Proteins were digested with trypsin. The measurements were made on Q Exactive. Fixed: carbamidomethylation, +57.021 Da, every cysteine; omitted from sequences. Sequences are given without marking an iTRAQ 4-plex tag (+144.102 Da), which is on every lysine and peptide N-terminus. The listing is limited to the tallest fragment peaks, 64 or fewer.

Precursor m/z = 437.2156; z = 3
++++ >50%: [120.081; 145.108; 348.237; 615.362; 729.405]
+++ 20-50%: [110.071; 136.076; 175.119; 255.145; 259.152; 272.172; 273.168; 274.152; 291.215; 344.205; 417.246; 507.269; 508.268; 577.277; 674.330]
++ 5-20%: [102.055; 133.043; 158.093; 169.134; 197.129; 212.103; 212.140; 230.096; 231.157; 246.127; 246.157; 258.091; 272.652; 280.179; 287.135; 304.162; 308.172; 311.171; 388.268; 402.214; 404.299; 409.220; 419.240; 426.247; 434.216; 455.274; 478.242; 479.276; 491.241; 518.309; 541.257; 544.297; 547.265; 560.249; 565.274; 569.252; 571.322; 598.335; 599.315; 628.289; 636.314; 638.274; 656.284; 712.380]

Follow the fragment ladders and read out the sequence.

Given a precursor m/z of 437.2156 and a charge of 3+, the neutral mass equals 1308.625 Da.

Here is the y series, read from the C-terminus and starting from water plus a proton (19.018):
y1 175.119: +156.101 = R
y2 304.162: +129.043 = E
y3 417.246: +113.084 = L/I
y4 577.277: +160.031 = C(+57.02)
y5 674.330: +97.053 = P
MH+ minus the last y ion: 635.30 = an unassigned stretch

b-ion series, N-terminus onward, starting at 1.007 (a proton):
b1 273.168: +272.161 = Q with the terminal +144.10
b2 344.205: +71.037 = A
b3 507.269: +163.064 = Y
b4 636.314: +129.045 = E

Assigned peptide QAYEPCLER, theoretical mass 1308.625 Da. The ladders do not distinguish L from I.

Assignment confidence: near certain
Peak labels: intact tag = 145.108, y_1 = 175.119, Imm-Y = 136.076, y_4 = 577.277, b_2 = 344.205, y_5 = 674.330, b_3 = 507.269, y_3 = 417.246, b_1 = 273.168, Imm-C(cam) = 133.043, a_3 = 479.276, y_2 = 304.162, Imm-E = 102.055, y_1-NH3 = 158.093, b_4 = 636.314, y_4-NH3 = 560.249, y_2-NH3 = 287.135